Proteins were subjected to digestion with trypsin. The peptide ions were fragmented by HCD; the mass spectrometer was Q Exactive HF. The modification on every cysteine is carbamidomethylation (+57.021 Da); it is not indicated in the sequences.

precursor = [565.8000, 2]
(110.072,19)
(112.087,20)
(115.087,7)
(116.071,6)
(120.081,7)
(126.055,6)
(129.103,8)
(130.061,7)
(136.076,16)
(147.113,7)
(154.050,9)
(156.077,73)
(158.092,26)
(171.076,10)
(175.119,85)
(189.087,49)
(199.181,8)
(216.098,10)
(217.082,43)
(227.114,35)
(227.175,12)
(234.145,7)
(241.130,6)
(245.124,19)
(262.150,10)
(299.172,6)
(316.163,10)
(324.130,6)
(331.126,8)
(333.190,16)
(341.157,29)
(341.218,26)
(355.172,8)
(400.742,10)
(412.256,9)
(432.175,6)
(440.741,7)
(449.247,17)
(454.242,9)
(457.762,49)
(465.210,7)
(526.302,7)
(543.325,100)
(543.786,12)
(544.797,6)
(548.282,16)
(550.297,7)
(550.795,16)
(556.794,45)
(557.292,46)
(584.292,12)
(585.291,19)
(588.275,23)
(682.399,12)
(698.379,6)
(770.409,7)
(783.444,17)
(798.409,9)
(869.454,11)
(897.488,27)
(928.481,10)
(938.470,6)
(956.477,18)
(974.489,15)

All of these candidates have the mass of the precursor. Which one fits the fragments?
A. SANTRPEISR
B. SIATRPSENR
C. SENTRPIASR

C.

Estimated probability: 0.99
Peak assignments: 543.325 y5, 175.119 y1, 457.762 y8 2+, 189.087 a2, 557.292 prec-NH3 2+, 556.794 prec-H2O 2+, 217.082 b2, 897.488 y8-NH3, 158.092 y1-NH3, 588.275 b5, 112.087 immonium R-NH3, 245.124 y2-NH3, 956.477 b9, 783.444 y7-NH3, 449.247 y8-NH3 2+, 333.190 y3, 682.399 y6-NH3, 869.454 b8, 400.742 y7 2+, 262.150 y2, 316.163 y3-NH3, 216.098 int. NT, 928.481 a9, 798.409 b7, 331.126 b3, 526.302 y5-NH3, 432.175 b4, 938.470 b9-H2O